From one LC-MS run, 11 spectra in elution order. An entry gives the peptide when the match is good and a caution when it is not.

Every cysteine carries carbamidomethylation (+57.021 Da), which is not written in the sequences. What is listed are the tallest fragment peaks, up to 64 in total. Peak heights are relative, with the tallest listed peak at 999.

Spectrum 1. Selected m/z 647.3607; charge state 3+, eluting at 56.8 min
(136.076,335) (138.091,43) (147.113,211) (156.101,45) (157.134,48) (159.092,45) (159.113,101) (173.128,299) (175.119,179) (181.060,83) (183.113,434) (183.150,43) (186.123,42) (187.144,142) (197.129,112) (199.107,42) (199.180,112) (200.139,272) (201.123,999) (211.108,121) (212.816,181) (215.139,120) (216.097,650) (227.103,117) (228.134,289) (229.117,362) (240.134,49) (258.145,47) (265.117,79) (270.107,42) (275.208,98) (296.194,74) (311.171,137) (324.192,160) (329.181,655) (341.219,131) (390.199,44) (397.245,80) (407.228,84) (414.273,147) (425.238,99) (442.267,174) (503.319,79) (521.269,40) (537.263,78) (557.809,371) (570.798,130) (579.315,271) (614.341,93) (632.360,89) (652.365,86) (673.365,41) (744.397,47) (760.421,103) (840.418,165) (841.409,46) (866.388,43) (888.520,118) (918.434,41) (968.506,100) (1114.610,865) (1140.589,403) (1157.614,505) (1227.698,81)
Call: no peptide assigned

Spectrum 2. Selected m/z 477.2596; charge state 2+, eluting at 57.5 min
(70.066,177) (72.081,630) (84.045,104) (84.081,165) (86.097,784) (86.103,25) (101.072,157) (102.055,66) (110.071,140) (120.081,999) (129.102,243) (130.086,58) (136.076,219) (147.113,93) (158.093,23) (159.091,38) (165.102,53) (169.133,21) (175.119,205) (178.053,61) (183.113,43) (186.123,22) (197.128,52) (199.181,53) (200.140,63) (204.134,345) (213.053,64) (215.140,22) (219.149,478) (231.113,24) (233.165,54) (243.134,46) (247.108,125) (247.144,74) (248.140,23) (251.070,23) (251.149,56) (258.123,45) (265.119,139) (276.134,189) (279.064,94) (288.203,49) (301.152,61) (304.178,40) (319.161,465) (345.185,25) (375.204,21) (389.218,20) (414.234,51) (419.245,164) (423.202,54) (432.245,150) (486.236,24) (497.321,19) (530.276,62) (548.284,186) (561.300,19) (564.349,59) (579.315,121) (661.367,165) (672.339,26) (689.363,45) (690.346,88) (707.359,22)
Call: VFQFIN[Deamidated]GK - 0.99
Precursor error: +3.0 ppm | Bonds covered: 6 of 7 | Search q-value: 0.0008
Marked peaks:
72.081: imm V
84.045: imm Q-NH3
84.081: imm K-NH3
86.097: imm L/I
101.072: imm Q
120.081: imm F
129.102: y(1)-H2O
130.086: y(1)-NH3
147.113: y(1)
186.123: y(2)-H2O
204.134: y(2)
219.149: a(2)
247.144: b(2)
248.140: int(FQ-CO)
276.134: int(FQ)
301.152: y(3)-H2O
319.161: y(3)
375.204: b(3)
389.218: int(QFI)
414.234: y(4)-H2O
423.202: int(FQF)
432.245: y(4)
579.315: y(5)
690.346: y(6)-NH3

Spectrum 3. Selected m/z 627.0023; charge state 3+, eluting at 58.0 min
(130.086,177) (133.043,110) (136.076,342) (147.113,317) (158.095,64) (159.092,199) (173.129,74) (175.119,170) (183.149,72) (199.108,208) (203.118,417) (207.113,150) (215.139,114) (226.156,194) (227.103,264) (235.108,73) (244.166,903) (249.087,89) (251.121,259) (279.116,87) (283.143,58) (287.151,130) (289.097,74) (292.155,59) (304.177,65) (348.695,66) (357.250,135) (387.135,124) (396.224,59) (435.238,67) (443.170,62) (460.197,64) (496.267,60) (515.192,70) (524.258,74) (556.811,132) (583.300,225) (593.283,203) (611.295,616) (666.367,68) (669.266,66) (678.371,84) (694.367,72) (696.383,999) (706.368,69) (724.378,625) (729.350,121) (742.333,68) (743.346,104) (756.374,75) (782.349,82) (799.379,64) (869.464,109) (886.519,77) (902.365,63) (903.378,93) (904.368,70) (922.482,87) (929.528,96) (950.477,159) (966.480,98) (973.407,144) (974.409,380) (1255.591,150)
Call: FRGYSIPECQK[Carbamyl]LLPK - 0.85
Precursor error: +1.5 ppm | Bonds covered: 8 of 14 | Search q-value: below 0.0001
Marked peaks:
130.086: y(1)-NH3
133.043: imm C(cam)
136.076: imm Y
147.113: y(1)
226.156: y(2)-H2O
244.166: y(2)
287.151: b(2)-NH3
304.177: b(2)
357.250: y(3)
387.135: int(PEC)
460.197: int(CQK[Carbamyl])
496.267: a(4)
515.192: int(PECQ)
524.258: b(4)
583.300: a(5)
593.283: b(5)-H2O
611.295: b(5)
678.371: y(11) 2+
696.383: a(6)
706.368: b(6)-H2O
724.378: b(6)
799.379: int(PECQK[Carbamyl]L)
922.482: a(8)
929.528: y(7)
950.477: b(8)

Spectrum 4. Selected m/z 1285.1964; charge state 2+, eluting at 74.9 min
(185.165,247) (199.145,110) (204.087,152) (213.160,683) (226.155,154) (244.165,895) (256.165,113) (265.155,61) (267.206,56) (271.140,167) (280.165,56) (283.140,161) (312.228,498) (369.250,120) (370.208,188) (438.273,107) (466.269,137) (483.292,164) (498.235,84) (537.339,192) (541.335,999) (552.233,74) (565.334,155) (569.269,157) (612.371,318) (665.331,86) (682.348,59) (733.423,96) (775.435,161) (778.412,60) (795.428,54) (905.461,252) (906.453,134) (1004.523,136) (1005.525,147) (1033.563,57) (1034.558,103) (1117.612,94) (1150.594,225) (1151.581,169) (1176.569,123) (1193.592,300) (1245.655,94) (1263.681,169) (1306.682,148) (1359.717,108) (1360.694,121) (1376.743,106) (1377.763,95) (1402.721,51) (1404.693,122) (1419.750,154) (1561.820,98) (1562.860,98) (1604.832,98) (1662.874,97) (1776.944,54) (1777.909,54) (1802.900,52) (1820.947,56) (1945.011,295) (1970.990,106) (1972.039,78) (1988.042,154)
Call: VIVVGNPANTNALICSK[Carbamyl]YAPSIPK - 0.90
Precursor error: +1.9 ppm | Bonds covered: 11 of 23 | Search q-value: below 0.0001
Marked peaks:
185.165: a(2)
199.145: int(VV)
213.160: b(2)
226.155: y(2)-H2O
244.165: y(2)
256.165: int(VVG)
271.140: int(VGN)
283.140: int(NPA)
312.228: b(3)
369.250: int(IVVG)
370.208: int(VVGN)
541.335: y(5)
565.334: b(6)-NH3
569.269: int(PANTNA)
612.371: y(6)
733.423: b(8)-NH3
775.435: y(7)
1033.563: y(9)
1176.569: y(10)-NH3
1193.592: y(10)
1306.682: y(11)
1604.832: y(14)
1776.944: b(17)-H2O
1777.909: b(17)-NH3
1802.900: y(16)-NH3
1970.990: y(18)-NH3
1988.042: y(18)

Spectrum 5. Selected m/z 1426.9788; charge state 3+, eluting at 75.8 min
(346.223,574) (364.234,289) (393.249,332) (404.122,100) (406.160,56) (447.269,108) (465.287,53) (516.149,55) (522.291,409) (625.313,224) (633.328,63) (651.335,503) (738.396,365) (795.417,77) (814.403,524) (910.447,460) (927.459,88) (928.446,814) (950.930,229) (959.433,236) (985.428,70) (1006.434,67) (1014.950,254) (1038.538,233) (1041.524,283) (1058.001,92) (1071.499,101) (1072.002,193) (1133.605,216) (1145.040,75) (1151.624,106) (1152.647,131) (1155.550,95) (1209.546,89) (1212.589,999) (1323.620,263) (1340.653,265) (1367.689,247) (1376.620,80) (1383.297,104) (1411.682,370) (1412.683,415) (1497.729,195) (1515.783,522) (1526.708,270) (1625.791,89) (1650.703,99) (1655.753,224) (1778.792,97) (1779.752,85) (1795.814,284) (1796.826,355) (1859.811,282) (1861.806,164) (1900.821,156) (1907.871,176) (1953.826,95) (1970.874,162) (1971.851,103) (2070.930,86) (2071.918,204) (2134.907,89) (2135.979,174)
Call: HILTCLGDKLTDEECDQLFQGM[Oxidation]EDAQGNINYEEFVK as its M+3 isotope - 0.90; else HILTCLGDKLTDEECDQLFQ[Deamidated]GM[Oxidation]EDAQGNINYEEFVK as its M+2 isotope - 0.10
A deamidated peptide is hard to tell from a heavier isotope of the unmodified one.
Bonds covered: 26 of 35 | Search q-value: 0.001
Marked peaks under the best match:
346.223: b(3)-H2O
364.234: b(3)
393.249: y(3)
404.122: int(CDQ)
406.160: int(EEF)
447.269: b(4)-H2O
465.287: b(4)
522.291: y(4)
625.313: b(5)
633.328: y(5)-H2O
651.335: y(5)
738.396: b(6)
795.417: b(7)
814.403: y(6)
910.447: b(8)
928.446: y(7)
950.930: b(16) 2+
985.428: y(17)-H2O 2+
1006.434: b(17)-NH3 2+
1014.950: b(17) 2+
1038.538: b(9)
1041.524: y(8)
1071.499: b(18) 2+
1072.002: b(18) 2+ M+1
1133.605: b(10)-H2O
1145.040: b(19) 2+
1151.624: b(10)
1212.589: y(10)
1323.620: y(11)-NH3
1340.653: y(11)
1367.689: b(12)
1411.682: y(12)
1412.683: y(12) M+1
1526.708: y(13)
1625.791: b(14)
1655.753: y(14)
1795.814: y(16)-CH4SO
1796.826: y(16)-CH4SO M+1
1859.811: y(16)
1900.821: b(16)
2070.930: y(18)-CH4SO
2071.918: y(18)-CH4SO M+1

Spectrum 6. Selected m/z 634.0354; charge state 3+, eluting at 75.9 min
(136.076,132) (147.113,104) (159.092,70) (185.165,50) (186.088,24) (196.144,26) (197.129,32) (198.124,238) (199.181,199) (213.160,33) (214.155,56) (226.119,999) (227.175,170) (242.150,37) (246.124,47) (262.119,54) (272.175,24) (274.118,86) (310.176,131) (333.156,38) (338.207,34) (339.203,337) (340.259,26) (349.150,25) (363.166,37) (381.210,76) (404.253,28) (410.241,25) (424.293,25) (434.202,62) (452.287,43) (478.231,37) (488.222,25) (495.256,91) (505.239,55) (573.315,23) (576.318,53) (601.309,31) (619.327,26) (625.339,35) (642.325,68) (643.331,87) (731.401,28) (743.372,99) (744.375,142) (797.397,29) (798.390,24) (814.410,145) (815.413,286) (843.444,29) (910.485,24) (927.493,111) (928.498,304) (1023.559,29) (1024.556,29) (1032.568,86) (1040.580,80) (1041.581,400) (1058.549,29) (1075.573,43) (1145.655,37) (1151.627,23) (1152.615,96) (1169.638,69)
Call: LLLVSWISDNAK[Carbamyl]IKEK - 0.30; else LLLVSWISDNAKIK[Carbamyl]EK - 0.05
Same sequence; the site is what is uncertain.
Marked peaks under the best match:
147.113: y(1)
159.092: imm W
199.181: a(2)
227.175: b(2)
340.259: b(3)
404.253: y(3)
1058.549: y(9)-NH3
1075.573: y(9)

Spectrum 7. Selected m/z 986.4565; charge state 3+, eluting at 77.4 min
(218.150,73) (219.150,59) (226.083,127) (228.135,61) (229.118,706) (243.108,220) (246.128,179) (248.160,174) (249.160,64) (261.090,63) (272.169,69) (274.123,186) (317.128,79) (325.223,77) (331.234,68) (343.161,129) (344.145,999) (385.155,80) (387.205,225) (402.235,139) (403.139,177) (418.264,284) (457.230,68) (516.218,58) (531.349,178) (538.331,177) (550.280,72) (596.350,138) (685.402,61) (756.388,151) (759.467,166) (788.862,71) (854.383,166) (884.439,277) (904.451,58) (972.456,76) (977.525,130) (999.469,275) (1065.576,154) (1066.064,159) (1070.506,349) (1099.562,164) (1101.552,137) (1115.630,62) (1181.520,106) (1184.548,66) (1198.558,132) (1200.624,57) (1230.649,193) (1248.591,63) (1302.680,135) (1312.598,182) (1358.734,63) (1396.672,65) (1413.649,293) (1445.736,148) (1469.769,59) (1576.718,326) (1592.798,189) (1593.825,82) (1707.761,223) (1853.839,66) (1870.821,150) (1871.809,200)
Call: DIDINQCLLYMYTNQADQCHQLAK as its M+2 isotope - 0.99
Bonds covered: 17 of 23 | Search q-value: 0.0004
Marked peaks:
218.150: y(2)
228.135: int(IN)
229.118: b(2)
243.108: int(NQ)
246.128: int(CL-CO)
274.123: int(CL)
331.234: y(3)
343.161: int(DIN)
344.145: b(3)
387.205: int(CLL)
403.139: int(NQC)
457.230: b(4)
596.350: y(5)
756.388: y(6)
788.862: y(13) 2+
854.383: y(14) 2+
884.439: y(7)
972.456: b(8)
999.469: y(8)
1070.506: y(9)
1198.558: y(10)
1248.591: b(10)
1312.598: y(11)
1413.649: y(12)
1576.718: y(13)
1707.761: y(14)
1870.821: y(15)
1871.809: y(15) M+1

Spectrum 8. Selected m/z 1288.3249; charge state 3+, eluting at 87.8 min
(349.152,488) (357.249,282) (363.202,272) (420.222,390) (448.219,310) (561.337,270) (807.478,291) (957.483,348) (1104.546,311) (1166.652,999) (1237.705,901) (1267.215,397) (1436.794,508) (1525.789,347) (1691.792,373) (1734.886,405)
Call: FSNVPLSVQFNANVEYQGPINSAM[Oxidation]APYVFVGFIPK as its M+2 isotope - 0.50
Marked peaks:
349.152: b(3)
357.249: y(3)
420.222: a(4)
448.219: b(4)
561.337: y(5)
807.478: y(7)
1166.652: y(10)
1237.705: y(11)
1525.789: y(14)-NH3

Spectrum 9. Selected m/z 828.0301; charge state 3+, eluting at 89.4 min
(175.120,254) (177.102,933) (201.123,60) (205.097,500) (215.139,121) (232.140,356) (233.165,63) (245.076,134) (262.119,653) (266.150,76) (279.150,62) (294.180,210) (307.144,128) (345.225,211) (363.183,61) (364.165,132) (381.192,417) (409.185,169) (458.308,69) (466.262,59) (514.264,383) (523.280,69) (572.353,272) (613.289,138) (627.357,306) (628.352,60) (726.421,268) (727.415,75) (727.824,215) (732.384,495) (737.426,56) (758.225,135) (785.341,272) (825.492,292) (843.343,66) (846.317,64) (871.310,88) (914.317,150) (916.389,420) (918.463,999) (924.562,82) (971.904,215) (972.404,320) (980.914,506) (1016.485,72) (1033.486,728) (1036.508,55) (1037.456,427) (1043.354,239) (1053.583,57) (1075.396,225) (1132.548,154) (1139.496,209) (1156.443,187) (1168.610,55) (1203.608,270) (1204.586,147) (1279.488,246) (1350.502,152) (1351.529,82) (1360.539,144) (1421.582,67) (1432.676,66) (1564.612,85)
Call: GFGFIEFDDNDAVDWCNLIGR with a sodium ion in place of a proton (+21.982 Da) (unlocalised) - 0.90
Marked peaks:
175.120: y(1)
177.102: a(2)
205.097: b(2)
232.140: y(2)
262.119: b(3)
345.225: y(3)
381.192: a(4)
409.185: b(4)
458.308: y(4)
572.353: y(5)
732.384: y(6)
785.341: y(13) 2+
916.389: y(15) 2+
918.463: y(7)
971.904: y(16)-H2O 2+
972.404: y(16)-NH3 2+
980.914: y(16) 2+
1033.486: y(8)
1037.456: y(17) 2+
1132.548: y(9)
1139.496: y(19) 2+
1203.608: y(10)
1279.488: b(11)
1432.676: y(12)
1564.612: b(14)

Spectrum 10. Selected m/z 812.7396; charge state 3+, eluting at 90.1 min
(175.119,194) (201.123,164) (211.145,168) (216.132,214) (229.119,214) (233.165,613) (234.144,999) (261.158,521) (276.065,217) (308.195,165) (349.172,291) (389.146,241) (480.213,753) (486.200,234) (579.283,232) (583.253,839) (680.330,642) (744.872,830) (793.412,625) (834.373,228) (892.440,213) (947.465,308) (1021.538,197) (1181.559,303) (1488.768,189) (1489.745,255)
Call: FLVEQGCIPPLCDLLTVMDSK as its M+1 isotope - 0.99
Bonds covered: 11 of 20 | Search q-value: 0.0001
Marked peaks:
201.123: int(TV)
211.145: int(IP)
216.132: y(2)-H2O
229.119: int(VE)
233.165: a(2)
234.144: y(2)
261.158: b(2)
276.065: int(CD)
308.195: int(IPP)
349.172: y(3)
389.146: int(LCD)
480.213: y(4)
486.200: int(PLCD)
579.283: y(5)
583.253: int(PPLCD)
680.330: y(6)
744.872: y(13) 2+
793.412: y(7)
834.373: b(7)
947.465: b(8)
1021.538: y(9)
1181.559: y(10)
1488.768: y(13)

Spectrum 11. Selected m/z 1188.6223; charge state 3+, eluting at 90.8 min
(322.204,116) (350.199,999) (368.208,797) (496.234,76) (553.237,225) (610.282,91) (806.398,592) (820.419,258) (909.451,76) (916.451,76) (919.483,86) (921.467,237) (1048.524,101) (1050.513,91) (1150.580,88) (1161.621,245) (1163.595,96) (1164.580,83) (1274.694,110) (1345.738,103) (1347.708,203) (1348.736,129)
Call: DLRDELKSEISGNFLNLCLALLEIPVNYDAK as its M+1 isotope - 0.85
Bonds covered: 9 of 30 | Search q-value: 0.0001
Marked peaks:
496.234: y(4)
610.282: y(5)
806.398: y(7)
916.451: b(16) 2+
919.483: y(8)
1048.524: y(9)
1161.621: y(10)
1274.694: y(11)
1345.738: y(12)

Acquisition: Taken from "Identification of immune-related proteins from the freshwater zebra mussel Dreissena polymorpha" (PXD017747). Origin (species): Dreissena polymorpha. The study looks for immune proteins of the zebra mussel Dreissena polymorpha by exposing pooled hemolymph ex vivo for 4 h to the protozoan Cryptosporidium parvum or to RNA poly I:C (a virus mimic), against unexposed controls. Hemocytes and plasma were analysed separately by label-free shotgun proteomics, with five replicates per condition and compartment. Protein cleavage by trypsin. Note that the instrument was Q Exactive HF.